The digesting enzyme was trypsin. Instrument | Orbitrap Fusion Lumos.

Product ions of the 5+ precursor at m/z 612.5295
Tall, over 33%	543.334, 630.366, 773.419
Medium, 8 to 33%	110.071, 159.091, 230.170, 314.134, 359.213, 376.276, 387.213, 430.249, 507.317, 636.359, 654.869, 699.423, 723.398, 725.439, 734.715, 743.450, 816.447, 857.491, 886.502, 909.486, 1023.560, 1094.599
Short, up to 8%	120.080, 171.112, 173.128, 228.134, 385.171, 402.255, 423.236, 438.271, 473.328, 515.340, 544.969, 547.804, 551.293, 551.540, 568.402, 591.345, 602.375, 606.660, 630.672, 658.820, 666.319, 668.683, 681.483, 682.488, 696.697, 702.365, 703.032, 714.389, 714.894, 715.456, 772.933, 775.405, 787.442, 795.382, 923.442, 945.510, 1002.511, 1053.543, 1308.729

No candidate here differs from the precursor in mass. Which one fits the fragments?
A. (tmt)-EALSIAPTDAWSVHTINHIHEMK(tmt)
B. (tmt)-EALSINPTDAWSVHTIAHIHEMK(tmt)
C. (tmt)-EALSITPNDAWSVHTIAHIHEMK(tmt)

The answer is (tmt)-EALSINPTDAWSVHTIAHIHEMK(tmt), option B. The b and y ion matches total 12 for A, 26 for B and 23 for C.

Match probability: 0.99
Peak labels:
* 110.07 = immonium H
* 159.09 = immonium W
* 228.13 = internal IN
* 230.17 = cleaved tag
* 314.13 = internal PTD
* 359.21 = b1
* 376.28 = y1
* 385.17 = internal PTDA
* 387.21 = y4^2
* 402.26 = a2
* 423.24 = internal HTIA
* 430.25 = b2
* 507.32 = y2
* 515.34 = a3
* 543.33 = b3
* 547.80 = y7^2
* 602.38 = a4
* 606.66 = y13^3
* 630.37 = b4
* 636.36 = y3
* 654.87 = y9^2
* 668.68 = y15^3
* 702.37 = y16^3
* 714.39 = y10-18^2
* 714.89 = y10-18^2 M+1
* 715.46 = a5
* 723.40 = y10^2
* 725.44 = b5-18
* 734.72 = y17^3
* 743.45 = b5
* 772.93 = y11^2
* 773.42 = y4
* 816.45 = y12^2
* 857.49 = b6
* 886.50 = y5
* 909.49 = y13^2
* 1002.51 = y15^2
* 1023.56 = y6
* 1094.60 = y7
* 1308.73 = y9